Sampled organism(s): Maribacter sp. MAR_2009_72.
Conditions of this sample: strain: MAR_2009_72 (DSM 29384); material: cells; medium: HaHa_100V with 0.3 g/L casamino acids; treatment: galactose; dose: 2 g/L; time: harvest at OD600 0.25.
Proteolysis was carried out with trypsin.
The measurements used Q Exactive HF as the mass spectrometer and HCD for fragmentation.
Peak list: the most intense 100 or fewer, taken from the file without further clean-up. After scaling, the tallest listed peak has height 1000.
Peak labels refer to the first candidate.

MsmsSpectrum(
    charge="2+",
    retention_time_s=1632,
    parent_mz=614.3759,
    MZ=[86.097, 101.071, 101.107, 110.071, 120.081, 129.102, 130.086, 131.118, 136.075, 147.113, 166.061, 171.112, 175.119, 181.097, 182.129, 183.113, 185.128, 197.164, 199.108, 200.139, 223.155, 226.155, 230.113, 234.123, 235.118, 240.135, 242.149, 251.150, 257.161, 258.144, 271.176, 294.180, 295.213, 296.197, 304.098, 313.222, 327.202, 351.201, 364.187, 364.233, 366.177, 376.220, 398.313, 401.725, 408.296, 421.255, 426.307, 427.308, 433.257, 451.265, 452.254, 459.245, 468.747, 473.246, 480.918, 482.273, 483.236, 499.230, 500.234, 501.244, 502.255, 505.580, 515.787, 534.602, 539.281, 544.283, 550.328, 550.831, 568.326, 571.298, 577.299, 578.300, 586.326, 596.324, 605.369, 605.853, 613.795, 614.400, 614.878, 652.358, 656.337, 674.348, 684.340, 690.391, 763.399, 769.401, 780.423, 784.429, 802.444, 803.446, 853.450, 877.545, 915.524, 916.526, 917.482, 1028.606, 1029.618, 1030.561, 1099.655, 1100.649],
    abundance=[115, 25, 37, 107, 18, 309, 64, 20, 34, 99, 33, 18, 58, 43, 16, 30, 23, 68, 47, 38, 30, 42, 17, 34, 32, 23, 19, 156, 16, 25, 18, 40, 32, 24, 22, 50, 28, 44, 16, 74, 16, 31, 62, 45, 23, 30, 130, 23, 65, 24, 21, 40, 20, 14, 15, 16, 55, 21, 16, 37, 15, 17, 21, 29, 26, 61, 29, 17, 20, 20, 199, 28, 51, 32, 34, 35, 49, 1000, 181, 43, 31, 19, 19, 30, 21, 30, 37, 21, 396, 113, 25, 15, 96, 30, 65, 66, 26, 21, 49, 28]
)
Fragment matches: 147.113 y1 +K | 294.180 y2 +F | 351.201 y3 +G | 577.299 y5 +PE | 802.444 y7 +PK | 401.725 y7++ | 915.524 y8 +L | 1028.606 y9 +L | 1099.655 y10 +A | 550.328 y10++ | 200.139 b2 +KA | 313.222 b3 +L | 426.307 b4 +L | 877.545 b8 | 129.102 y1-H2O | 130.086 y1-NH3 | 784.429 y7-H2O | 182.129 b2-H2O | 183.113 b2-NH3 | 295.213 b3-H2O | 296.197 b3-NH3 | 408.296 b4-H2O | 101.107 a1 | 398.313 a4 | 605.369 parent-H2O++ | 185.128 int AL | 226.155 int PK | 656.337 int PKPEGF | 86.097 Imm-L/I | 120.081 Imm-F | 427.308 b4 isotope | 550.831 y10++ isotope | 578.300 y5 isotope | 803.446 y7 isotope | 916.526 y8 isotope | 1029.618 y9 isotope | 1100.649 y10 isotope
Proposed sequence: KALLPKPEGFK
Conf.: almost certain, 99%
Modifications: none; Error: -1.2 ppm; Matched intensity: 43%; Protein match: Polyribonucleotide nucleotidyltransferase (pnp, A0A223V6Y4); Residues: 701-711; Neutral mass: 1226.737 Da; Order not fixed by the main ion series: P5-K6, P7-E8